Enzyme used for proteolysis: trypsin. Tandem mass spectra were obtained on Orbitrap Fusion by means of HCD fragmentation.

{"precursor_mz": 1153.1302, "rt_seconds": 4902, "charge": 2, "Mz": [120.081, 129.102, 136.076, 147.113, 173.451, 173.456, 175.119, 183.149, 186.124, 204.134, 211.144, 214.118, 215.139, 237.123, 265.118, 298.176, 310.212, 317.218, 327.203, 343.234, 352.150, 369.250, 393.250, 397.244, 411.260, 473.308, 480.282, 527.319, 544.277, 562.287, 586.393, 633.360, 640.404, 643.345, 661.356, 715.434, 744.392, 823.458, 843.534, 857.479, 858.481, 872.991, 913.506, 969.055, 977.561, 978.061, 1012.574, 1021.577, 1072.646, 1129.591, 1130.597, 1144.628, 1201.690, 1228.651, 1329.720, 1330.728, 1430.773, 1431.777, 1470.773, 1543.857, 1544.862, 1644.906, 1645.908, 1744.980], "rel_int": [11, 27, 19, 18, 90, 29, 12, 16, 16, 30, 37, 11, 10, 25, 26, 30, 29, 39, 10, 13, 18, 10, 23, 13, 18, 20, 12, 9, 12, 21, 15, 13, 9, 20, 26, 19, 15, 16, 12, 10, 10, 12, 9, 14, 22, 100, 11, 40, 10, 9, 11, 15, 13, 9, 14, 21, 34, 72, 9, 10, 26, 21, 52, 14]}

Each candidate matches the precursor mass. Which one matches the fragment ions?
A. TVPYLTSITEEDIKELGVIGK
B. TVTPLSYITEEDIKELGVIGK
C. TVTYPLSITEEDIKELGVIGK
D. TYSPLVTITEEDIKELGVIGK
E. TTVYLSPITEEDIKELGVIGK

Option D: TYSPLVTITEEDIKELGVIGK. Matches among the b and y ions: 11 for A, 10 for B, 11 for C, 16 for D and 10 for E.

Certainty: 0.99
Identified fragments:
- 317.218: y3+
- 1430.773: y13+
- 204.134: y2+
- 298.176: int SPL
- 310.212: int PLV
- 129.102: y1-H2O+
- 265.118: b2+
- 661.356: b6+
- 237.123: a2+
- 977.561: y18++
- 562.287: b5+
- 1330.728: y12+ isotope
- 1644.906: y15+
- 473.308: y5+
- 643.345: b6-H2O+
- 136.076: immonium Y
- 715.434: y7+
- 352.150: b3+
- 147.113: y1+
- 411.260: int PLVT
- 186.124: y2-H2O+
- 744.392: b7-H2O+
- 586.393: y6+
- 1329.720: y12+
- 633.360: a6+
- 397.244: int SPLV
- 544.277: b5-H2O+
- 843.534: y8+
- 858.481: b8-H2O+ isotope
- 1543.857: y14+
- 327.203: int GVIG
- 857.479: b8-H2O+
- 527.319: y10-H2O++